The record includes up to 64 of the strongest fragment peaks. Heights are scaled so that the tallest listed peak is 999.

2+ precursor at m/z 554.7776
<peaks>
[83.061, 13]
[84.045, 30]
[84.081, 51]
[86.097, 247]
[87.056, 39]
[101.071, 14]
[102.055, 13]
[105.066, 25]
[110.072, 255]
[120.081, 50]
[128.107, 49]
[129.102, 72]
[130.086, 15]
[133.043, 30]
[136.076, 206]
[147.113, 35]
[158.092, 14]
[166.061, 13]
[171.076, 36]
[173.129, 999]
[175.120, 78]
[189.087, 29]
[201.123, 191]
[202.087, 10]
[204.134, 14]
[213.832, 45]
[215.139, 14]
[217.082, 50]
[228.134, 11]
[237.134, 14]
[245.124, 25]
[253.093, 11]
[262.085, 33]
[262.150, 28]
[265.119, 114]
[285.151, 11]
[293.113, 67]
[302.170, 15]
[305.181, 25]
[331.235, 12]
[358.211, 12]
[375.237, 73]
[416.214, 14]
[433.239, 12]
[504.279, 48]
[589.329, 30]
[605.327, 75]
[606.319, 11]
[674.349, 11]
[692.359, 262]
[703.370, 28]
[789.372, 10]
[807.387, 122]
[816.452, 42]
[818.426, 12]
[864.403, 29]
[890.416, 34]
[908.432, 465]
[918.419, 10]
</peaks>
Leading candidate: SITDSTELSR, probability 99%
Mods: none
Chemical formula: C44H77N13O20
Calculated monoisotopic mass: 1107.5408 Da
Intensity explained: 67%
Bonds covered: 8 of 9
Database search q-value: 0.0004
Observed mass: 1107.541 Da
Order taken from the database: S1-I2
Assignments:
| m/z | ion |
|---|---|
| 173.13 | a2 |
| 908.43 | y8 |
| 692.36 | y6 |
| 86.10 | immonium L/I |
| 201.12 | b2 |
| 807.39 | y7 |
| 175.12 | y1 |
| 605.33 | y5 |
| 375.24 | y3 |
| 217.08 | internal TD |
| 504.28 | y4 |
| 171.08 | internal ST-H2O |
| 890.42 | y8-H2O |
| 84.05 | immonium E-H2O |
| 189.09 | internal ST |
| 262.15 | y2 |
| 245.12 | y2-NH3 |
| 302.17 | b3 |
| 215.14 | internal IT |
| 158.09 | y1-NH3 |
| 102.06 | immonium E |
| 358.21 | y3-NH3 |
| 674.35 | y6-H2O |
| 789.37 | y7-H2O |

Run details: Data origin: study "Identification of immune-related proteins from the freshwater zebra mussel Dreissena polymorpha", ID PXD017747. The sample is from Dreissena polymorpha. The enzyme used for digestion was trypsin. Mass spectrometer: Q Exactive HF.